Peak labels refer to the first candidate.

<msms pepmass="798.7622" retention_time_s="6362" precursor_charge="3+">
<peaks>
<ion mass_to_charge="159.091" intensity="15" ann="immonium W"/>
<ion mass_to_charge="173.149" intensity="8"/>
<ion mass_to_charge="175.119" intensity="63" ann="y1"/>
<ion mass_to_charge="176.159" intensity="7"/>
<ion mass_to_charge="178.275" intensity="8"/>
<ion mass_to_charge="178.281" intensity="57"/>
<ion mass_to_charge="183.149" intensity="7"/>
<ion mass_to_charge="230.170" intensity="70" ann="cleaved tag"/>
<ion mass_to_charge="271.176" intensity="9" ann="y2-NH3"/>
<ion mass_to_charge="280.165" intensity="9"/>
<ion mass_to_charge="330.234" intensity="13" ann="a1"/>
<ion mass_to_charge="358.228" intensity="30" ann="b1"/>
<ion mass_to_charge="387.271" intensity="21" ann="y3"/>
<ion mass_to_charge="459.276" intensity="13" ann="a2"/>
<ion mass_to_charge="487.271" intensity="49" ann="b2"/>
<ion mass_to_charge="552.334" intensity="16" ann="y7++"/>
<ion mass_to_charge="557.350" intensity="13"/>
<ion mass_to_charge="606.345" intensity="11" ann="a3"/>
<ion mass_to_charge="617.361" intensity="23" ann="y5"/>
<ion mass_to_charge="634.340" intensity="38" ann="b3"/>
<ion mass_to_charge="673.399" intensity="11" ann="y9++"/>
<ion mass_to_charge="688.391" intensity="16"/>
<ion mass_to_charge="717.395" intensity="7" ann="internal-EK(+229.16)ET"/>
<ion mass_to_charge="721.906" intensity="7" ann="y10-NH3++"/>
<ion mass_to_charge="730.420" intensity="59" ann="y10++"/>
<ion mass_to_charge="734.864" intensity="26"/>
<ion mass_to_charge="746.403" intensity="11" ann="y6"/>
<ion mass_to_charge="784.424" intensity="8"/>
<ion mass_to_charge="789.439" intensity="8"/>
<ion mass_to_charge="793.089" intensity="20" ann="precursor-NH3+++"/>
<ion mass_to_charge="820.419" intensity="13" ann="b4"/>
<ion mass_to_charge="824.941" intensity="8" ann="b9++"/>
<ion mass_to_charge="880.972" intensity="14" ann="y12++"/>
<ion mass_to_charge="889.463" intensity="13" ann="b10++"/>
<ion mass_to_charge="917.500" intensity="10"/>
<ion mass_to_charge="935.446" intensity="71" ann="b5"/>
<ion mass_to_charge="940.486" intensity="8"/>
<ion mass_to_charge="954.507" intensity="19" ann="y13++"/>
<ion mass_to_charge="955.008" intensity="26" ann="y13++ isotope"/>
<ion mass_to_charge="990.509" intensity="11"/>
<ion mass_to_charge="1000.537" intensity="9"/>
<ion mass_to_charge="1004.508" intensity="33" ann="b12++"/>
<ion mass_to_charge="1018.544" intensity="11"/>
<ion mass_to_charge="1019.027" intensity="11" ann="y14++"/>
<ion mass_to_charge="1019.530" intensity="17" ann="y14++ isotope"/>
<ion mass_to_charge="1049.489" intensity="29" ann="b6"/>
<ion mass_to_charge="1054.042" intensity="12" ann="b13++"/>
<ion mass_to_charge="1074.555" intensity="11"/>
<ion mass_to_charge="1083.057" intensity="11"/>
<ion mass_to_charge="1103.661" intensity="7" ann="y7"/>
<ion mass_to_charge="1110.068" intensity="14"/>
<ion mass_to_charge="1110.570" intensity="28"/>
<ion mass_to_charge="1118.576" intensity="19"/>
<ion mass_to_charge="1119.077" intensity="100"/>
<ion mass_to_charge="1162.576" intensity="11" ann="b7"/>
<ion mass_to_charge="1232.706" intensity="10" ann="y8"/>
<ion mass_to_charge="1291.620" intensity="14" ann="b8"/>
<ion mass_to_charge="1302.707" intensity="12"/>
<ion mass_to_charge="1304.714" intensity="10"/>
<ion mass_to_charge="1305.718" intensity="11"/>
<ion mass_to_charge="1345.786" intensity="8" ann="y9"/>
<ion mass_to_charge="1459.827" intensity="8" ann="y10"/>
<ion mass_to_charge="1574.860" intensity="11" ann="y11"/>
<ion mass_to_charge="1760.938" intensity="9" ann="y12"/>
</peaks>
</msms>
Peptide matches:
1. (+229.16)-QEFWDNLEK(+229.16)ETEVLR (0.99)
Chemical formula: C102[13C]8H170N24[15N]2O33 | Theoretical neutral mass: 2393.2633 Da | Cleavages seen: 13 of 14 | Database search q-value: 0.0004 | Cleavage: one end was not made by the enzyme | Residues whose order the peaks leave open: T11-E12

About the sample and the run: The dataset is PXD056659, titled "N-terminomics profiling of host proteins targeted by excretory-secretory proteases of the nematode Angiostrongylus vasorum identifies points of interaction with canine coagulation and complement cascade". The study covers Canis lupus familiaris and Angiostrongylus vasorum. The sample: material: plasma (citrate); health: healthy; tmt channels: Angiostrongylus vasorum ESP-treated and PBS control, 5 dogs each; extract: post-polymer N-terminal peptides (TAILS). Proteins were digested with trypsin. The peptide ions were fragmented by HCD; the mass spectrometer was Orbitrap Fusion Lumos.